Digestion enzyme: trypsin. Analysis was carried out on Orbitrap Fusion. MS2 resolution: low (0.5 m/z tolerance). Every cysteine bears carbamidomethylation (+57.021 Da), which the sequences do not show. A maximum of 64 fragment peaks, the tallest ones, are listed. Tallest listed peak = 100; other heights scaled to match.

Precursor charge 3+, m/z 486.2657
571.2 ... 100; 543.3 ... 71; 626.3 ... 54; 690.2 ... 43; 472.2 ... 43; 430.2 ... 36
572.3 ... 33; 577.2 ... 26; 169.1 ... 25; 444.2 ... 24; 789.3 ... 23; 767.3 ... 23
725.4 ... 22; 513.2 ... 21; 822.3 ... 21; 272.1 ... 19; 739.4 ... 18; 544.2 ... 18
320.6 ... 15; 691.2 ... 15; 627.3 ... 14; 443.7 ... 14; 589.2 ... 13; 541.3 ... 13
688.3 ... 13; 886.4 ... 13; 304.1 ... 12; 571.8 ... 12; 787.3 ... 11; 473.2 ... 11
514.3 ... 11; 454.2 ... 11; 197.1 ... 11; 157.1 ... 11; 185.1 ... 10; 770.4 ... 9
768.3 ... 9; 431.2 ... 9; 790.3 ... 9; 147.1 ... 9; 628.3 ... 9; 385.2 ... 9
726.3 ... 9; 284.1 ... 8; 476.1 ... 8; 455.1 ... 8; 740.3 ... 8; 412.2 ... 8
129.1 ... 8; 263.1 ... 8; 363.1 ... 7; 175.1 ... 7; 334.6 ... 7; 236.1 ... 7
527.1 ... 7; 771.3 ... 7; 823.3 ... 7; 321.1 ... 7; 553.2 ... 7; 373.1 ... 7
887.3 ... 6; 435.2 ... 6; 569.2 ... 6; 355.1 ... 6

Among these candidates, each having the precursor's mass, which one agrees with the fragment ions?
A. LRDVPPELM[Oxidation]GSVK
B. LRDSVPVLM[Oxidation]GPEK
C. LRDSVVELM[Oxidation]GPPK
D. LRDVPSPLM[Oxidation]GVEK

B
The counts of b and y ions that match are 2 for A, 15 for B, 7 for C and 5 for D.

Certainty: high
Interpreted peaks: 571.2: b5, 543.3: b10++ or a5, 690.2: y6, 472.2: b4, 430.2: y4, 577.2: y5, 789.3: y7, 767.3: b7, 691.2: y6 iso1, 443.7: y8++, 886.4: y8, 473.2: b4 iso1, 454.2: b4-H2O, 768.3: b7 iso1, 431.2: y4 iso1, 790.3: y7 iso1, 147.1: y1, 385.2: b3, 412.2: y4-H2O, 129.1: y1-H2O, 334.6: b6++, 553.2: b5-H2O, 373.1: y3, 887.3: y8 iso1, 355.1: y3-H2O